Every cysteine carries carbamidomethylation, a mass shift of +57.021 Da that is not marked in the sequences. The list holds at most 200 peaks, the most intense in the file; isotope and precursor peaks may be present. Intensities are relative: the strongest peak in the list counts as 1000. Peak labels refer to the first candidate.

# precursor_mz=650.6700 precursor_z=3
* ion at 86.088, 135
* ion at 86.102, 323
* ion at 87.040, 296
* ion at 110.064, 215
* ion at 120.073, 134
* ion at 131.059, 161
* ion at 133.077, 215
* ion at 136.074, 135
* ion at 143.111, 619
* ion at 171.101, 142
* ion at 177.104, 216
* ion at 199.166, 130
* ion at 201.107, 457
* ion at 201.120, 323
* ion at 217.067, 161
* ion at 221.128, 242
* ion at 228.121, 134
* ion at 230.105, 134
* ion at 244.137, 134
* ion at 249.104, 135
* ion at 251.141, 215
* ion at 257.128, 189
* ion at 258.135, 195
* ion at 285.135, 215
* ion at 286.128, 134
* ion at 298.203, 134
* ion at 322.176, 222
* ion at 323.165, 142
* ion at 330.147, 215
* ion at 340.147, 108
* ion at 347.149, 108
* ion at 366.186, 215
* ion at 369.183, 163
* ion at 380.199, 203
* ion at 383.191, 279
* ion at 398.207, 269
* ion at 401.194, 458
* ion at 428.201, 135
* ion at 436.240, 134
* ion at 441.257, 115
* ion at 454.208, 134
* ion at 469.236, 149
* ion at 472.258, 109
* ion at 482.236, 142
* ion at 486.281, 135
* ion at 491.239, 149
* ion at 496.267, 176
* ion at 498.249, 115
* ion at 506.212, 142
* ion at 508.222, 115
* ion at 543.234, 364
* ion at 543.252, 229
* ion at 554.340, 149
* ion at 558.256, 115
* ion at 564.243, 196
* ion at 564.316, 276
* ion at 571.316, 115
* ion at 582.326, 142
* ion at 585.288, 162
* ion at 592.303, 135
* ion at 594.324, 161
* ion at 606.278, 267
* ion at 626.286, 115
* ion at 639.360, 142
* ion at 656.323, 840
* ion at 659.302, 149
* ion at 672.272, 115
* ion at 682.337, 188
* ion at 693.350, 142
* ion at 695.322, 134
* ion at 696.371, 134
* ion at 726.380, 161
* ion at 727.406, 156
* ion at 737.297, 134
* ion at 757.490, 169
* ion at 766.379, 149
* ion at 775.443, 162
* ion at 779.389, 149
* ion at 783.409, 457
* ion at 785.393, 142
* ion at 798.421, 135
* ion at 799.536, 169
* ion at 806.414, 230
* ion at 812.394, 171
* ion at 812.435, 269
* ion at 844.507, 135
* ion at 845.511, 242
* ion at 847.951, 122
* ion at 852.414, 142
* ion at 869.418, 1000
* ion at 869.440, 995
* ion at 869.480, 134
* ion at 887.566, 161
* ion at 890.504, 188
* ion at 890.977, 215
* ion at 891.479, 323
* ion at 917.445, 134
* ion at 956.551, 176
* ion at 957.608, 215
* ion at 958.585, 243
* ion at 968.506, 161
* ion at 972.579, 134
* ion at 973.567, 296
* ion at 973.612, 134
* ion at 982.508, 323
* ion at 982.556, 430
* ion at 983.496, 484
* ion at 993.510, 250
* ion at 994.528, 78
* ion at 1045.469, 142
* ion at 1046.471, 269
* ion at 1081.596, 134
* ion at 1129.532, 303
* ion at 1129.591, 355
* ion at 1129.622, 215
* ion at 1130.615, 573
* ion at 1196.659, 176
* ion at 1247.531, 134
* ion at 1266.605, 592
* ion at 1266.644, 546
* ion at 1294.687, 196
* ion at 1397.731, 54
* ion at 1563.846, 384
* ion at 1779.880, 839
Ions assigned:
- 869.440: y8
- 656.323: y5
- 1266.644: y11
- 1563.846: y14
- 1129.591: y10
- 982.508: y9
- 398.207: y7-NH3 2+
- 812.435: y7
- 543.252: y4
- 366.186: y3-NH3
- 1294.687: b13
- 369.183: b4-H2O
- 968.506: b9
- 852.414: y8-NH3
- 1081.596: b10
- 571.316: b6
Assignment: GLSELALHFLGGVLCHAR 90%
PTMs: only the fixed ones; Molecular formula: C87H140N26O23S; Monoisotopic mass: 1949.0305 Da; Error: -21.7 ppm; Share of listed intensity explained: 19%; Bond coverage: 9 of 17; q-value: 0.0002; Neutral mass: 1948.988 Da

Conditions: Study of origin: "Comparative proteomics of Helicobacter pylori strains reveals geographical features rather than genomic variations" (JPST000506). The sample: organism: Helicobacter pylori. Digestion: trypsin.